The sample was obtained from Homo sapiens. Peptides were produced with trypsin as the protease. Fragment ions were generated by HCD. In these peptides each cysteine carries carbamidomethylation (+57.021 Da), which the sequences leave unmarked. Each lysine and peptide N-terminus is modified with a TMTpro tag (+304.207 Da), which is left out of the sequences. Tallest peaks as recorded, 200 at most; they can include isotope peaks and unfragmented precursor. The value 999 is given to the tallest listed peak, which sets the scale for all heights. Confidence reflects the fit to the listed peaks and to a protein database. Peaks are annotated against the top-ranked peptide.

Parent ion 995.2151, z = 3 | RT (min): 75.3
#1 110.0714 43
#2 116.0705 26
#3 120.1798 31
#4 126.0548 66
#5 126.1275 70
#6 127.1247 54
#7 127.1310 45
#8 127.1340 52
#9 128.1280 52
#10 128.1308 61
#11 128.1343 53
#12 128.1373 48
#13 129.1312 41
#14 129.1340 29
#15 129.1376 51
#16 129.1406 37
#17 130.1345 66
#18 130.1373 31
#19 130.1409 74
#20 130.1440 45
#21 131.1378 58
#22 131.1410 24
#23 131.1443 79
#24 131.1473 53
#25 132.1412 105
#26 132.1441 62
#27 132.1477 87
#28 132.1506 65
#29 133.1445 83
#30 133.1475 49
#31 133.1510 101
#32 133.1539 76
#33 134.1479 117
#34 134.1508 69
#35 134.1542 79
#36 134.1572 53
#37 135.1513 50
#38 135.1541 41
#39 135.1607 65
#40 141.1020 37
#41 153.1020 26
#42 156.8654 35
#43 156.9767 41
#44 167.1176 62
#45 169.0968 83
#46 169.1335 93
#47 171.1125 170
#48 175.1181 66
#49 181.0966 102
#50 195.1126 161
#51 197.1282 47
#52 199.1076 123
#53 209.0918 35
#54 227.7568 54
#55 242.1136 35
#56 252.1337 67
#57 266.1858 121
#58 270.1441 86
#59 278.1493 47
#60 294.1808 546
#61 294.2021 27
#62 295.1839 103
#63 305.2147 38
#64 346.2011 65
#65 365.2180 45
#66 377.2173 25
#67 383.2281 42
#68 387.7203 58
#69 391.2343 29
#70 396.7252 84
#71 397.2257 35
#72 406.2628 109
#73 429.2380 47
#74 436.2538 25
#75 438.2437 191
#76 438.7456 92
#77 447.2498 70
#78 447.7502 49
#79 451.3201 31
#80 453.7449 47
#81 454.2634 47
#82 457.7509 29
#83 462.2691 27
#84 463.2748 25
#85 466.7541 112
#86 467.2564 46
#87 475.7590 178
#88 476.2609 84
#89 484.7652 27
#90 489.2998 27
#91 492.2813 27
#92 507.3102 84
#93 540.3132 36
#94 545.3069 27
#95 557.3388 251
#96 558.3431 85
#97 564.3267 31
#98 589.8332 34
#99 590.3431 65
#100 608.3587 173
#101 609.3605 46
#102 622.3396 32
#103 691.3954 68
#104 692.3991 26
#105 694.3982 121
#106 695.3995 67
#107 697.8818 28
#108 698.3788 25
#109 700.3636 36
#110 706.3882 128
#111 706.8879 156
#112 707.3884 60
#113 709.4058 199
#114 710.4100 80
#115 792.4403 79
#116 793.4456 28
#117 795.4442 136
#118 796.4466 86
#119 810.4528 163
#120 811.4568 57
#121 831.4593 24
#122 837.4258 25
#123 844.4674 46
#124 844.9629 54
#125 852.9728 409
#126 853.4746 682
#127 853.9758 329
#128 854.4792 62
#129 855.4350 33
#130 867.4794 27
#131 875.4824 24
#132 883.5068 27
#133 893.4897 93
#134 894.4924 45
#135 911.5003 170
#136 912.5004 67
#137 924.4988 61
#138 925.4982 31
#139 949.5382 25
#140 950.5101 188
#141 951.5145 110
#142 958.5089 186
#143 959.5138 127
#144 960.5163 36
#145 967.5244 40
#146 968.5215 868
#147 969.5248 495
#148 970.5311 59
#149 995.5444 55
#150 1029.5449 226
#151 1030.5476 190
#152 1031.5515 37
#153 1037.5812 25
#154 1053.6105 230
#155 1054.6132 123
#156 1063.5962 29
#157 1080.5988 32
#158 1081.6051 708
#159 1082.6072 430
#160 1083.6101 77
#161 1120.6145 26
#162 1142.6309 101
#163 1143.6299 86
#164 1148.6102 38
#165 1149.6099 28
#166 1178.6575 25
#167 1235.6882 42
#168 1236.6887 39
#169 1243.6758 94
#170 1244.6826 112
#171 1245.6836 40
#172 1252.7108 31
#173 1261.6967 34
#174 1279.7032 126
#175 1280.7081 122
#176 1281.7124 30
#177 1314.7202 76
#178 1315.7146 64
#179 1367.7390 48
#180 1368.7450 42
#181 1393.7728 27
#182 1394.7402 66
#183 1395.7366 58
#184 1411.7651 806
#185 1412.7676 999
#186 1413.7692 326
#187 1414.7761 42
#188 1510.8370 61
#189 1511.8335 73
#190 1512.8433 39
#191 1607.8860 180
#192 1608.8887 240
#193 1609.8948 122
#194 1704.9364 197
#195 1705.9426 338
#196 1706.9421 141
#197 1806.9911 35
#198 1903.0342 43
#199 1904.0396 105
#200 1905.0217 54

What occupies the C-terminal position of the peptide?
Residue: arginine (R).

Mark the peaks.
y1 175.1181; y5 557.3388; y6 694.3982; y7 795.4442; y8 958.5089; y9 1029.5449; y10 1142.6309; y11 1243.6758; y11(2+) 622.3396; y12 1314.7202; y13 1411.7651; y13(2+) 706.3882; y14 1510.8370; y15 1607.8860; y16 1704.9364; y16(2+) 852.9728; y18 1903.0342; b1 406.2628; b2 507.3102; b3 608.3587; b4 709.4058; b5 810.4528; b6 911.5003; b7 968.5215; b8 1081.6051; b9 1178.6575; b10 1279.7032; y5-NH3 540.3132; y13-NH3 1394.7402; y16-NH3(2+) 844.4674; b2-H2O 489.2998; b3-H2O 590.3431; b4-H2O 691.3954; b5-H2O 792.4403; b6-H2O 893.4897; b7-H2O 950.5101; b8-H2O 1063.5962; b10-H2O 1261.6967; a6 883.5068; a8 1053.6105; int PA-CO 141.1020; int PP-CO 167.1176; int PA 169.0968; int PV-CO 169.1335; int GL 171.1125; int PT-H2O 181.0966; int PP 195.1126; int PV 197.1282; int PT 199.1076; int PAT-H2O 252.1337; int PAT 270.1441; int PPV 294.1808; int PVPA 365.2180; int PATL 383.2281; int PPVP 391.2343; int PATLA 454.2634; int PPVPA 462.2691; int PTPPV 492.2813; imm(H) 110.0714; whole tag 305.2147; tag reporter 126.1275; tag reporter 127.1247; tag reporter 127.1310; tag reporter 127.1340; tag reporter 128.1280; tag reporter 128.1308; tag reporter 128.1343; tag reporter 128.1373; tag reporter 129.1312; tag reporter 129.1340; tag reporter 129.1376; tag reporter 129.1406; tag reporter 130.1345; tag reporter 130.1373; tag reporter 130.1409; tag reporter 130.1440; tag reporter 131.1378; tag reporter 131.1410; tag reporter 131.1443; tag reporter 131.1473; tag reporter 132.1412; tag reporter 132.1441; tag reporter 132.1477; tag reporter 132.1506; tag reporter 133.1445; tag reporter 133.1475; tag reporter 133.1510; tag reporter 133.1539; tag reporter 134.1479; tag reporter 134.1508; tag reporter 134.1542; tag reporter 134.1572; tag reporter 135.1513; tag reporter 135.1541; tag reporter 135.1607; int PPV M+1 295.1839; y5 M+1 558.3431; b3 M+1 609.3605; b4-H2O M+1 692.3991; y6 M+1 695.3995; y13(2+) M+1 706.8879; y13(2+) M+2 707.3884; b4 M+1 710.4100; b5-H2O M+1 793.4456; y7 M+1 796.4466; b5 M+1 811.4568; y16-NH3(2+) M+1 844.9629; y16(2+) M+1 853.4746; y16(2+) M+2 853.9758; y16(2+) M+3 854.4792; b6-H2O M+1 894.4924; b6 M+1 912.5004; b7-H2O M+1 951.5145; y8 M+1 959.5138; y8 M+2 960.5163; b7 M+1 969.5248; b7 M+2 970.5311; y9 M+1 1030.5476; y9 M+2 1031.5515; a8 M+1 1054.6132; b8 M+1 1082.6072; b8 M+2 1083.6101; y10 M+1 1143.6299; y11 M+1 1244.6826; y11 M+2 1245.6836; b10 M+1 1280.7081; b10 M+2 1281.7124; y12 M+1 1315.7146; y13-NH3 M+1 1395.7366; y13 M+1 1412.7676; y13 M+2 1413.7692; y13 M+3 1414.7761; y14 M+1 1511.8335; y14 M+2 1512.8433; y15 M+1 1608.8887; y15 M+2 1609.8948; y16 M+1 1705.9426; y16 M+2 1706.9421

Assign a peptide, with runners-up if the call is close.
TTTTTTGLPTPPVPATLAYTHPALTR
Chance of being right: 99%

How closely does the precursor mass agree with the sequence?
The calculated m/z is 995.2190, so the error is -3.9 ppm.

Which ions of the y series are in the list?
y1, y5, y6, y7, y8, y9, y10, y11, y12, y13, y14, y15, y16 and y18.

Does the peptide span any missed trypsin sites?
Missed cleavages: none.